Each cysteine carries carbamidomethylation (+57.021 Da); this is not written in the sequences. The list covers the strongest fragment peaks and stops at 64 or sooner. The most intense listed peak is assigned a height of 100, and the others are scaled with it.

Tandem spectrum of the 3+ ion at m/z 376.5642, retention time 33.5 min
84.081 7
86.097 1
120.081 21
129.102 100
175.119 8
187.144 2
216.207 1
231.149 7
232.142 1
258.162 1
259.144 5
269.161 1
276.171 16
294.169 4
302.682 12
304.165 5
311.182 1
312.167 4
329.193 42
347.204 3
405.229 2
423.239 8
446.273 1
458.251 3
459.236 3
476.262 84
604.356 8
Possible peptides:
1. TLKEIPVATR [fairly confident, 90%]
Modified residues: none
Chemical formula: C50H90N14O15
Theoretical neutral mass: 1126.6710 Da
Backbone bonds with an ion: 4 of 9
Organism: Ectocarpus siliculosus
Neutral mass: 1126.671 Da
Annotated peaks:
84.081 7 imm. K-NH3
86.097 1 imm. L/I
120.081 21 ?
129.102 100 ?
175.119 8 y(1)
187.144 2 a(2)
216.207 1 ?
231.149 7 ?
232.142 1 ?
258.162 1 ?
259.144 5 y(2)-NH3
269.161 1 ?
276.171 16 y(2)
294.169 4 ?
302.682 12 ?
304.165 5 ?
311.182 1 ?
312.167 4 ?
329.193 42 y(3)-H2O
347.204 3 y(3)
405.229 2 ?
423.239 8 ?
446.273 1 y(4)
458.251 3 ?
459.236 3 ?
476.262 84 ?
604.356 8 ?

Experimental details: Sample species: Ectocarpus siliculosus. Recorded for this sample: strain: Ec32; material: histones from isolated nuclei; extract: acid-extracted histones, SDS-PAGE gel band, protease digest. The sample was digested using trypsin. Note that the data were acquired on Q Exactive HF-X with HCD fragmentation.